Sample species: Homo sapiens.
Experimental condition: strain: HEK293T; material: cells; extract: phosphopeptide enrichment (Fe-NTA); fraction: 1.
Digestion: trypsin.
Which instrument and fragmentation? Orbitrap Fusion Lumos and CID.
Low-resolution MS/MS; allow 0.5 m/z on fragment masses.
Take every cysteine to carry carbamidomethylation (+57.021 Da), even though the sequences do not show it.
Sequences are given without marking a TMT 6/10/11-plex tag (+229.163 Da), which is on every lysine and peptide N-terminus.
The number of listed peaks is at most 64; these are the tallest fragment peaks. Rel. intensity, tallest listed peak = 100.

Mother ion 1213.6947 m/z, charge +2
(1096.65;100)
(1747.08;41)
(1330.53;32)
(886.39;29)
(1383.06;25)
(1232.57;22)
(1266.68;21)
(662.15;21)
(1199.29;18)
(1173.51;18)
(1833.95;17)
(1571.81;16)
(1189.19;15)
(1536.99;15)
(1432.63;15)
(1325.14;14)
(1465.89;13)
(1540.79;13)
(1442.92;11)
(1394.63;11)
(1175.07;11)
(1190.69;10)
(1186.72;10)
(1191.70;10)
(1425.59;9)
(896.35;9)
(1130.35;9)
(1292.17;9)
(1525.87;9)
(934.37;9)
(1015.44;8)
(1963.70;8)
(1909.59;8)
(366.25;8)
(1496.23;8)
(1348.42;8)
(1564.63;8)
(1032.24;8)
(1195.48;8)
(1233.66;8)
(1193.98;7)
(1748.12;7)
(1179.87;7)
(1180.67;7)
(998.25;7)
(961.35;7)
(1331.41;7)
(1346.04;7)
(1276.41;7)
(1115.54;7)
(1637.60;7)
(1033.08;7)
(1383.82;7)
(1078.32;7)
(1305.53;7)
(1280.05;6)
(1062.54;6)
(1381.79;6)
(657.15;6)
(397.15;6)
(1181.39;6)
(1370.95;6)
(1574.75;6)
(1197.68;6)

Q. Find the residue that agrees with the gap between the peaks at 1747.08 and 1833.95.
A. The gap equals 86.87 and corresponds to serine (S), which has a residue mass of 87.03.

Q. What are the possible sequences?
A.
1. S(ph)PVSPLAAQGIPLPAQLTK - 95%
2. SPVS(ph)PLAAQGIPLPAQLTK - 5%
The site of the modification is ambiguous.

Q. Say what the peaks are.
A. 886.39 y6+, 1096.65 y8+, 1266.68 y10+, 1394.63 y11+, 1465.89 y12+, 1536.99 y13+, 1747.08 y15+, 1833.95 y16+, 397.15 b1+, 961.35 b7+, 1032.24 b8+, 1330.53 b11+, 1540.79 b13+, 1637.60 b14+, 662.15 b4-H2O+, 934.37 b8-H3PO4+, 1062.54 b9-H3PO4+, 1232.57 b11-H3PO4+, 1442.92 b13-H3PO4+, 1015.44 y18++ or b8-NH3+, 1233.66 b11-H3PO4+ M+1, 1331.41 b11+ M+1, 1748.12 y15+ M+1

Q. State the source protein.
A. BTB/POZ domain-containing protein KCTD15 (KCTD15, Q96SI1), residues 35 to 53.